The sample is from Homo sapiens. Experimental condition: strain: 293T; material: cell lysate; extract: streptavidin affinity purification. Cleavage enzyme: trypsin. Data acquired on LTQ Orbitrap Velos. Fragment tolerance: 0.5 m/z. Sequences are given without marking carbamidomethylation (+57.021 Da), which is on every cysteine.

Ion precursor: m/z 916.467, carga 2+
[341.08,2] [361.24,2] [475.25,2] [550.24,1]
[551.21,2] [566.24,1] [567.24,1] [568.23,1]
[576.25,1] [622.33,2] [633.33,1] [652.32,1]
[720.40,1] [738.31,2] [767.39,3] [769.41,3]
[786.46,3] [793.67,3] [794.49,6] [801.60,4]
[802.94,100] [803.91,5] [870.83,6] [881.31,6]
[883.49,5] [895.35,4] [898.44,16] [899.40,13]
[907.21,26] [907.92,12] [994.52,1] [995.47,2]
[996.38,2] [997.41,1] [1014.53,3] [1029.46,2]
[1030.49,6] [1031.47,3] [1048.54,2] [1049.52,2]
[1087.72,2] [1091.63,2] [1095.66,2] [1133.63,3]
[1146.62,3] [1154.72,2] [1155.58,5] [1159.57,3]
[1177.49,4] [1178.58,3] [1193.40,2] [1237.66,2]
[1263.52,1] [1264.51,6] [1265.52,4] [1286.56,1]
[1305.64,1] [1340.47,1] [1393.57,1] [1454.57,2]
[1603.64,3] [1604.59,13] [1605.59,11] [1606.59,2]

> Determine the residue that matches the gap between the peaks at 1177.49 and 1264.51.
The observed gap, 87.02, agrees with the residue mass of serine (S), 87.03.

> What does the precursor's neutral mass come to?
In daltons, 1830.919, from (m/z − 1.00728) × 2.

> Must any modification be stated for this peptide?
Yes, the peptide has a SILAC label on K15.

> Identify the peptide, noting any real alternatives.
QVPNESFFNFFNPLK[Label:2H(4)] (0.99)

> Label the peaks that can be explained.
y13++ 802.94, prec-H2O++ 907.21, y13 1604.59, y13 isotope 1605.59, y10 1264.51, y8 1030.49, y7 883.49, y10 isotope 1265.52, y9 1177.49, y8 isotope 1031.47, y9-H2O 1159.57, y9 isotope 1178.58, y6 769.41, b5-NH3 551.21, b10-NH3 1193.40, y4 475.25, y5 622.33

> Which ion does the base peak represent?
The peak at m/z 802.94 belongs to y13++, i.e. the last 13 residues (PNESFFNFFNPLK), charge 2+.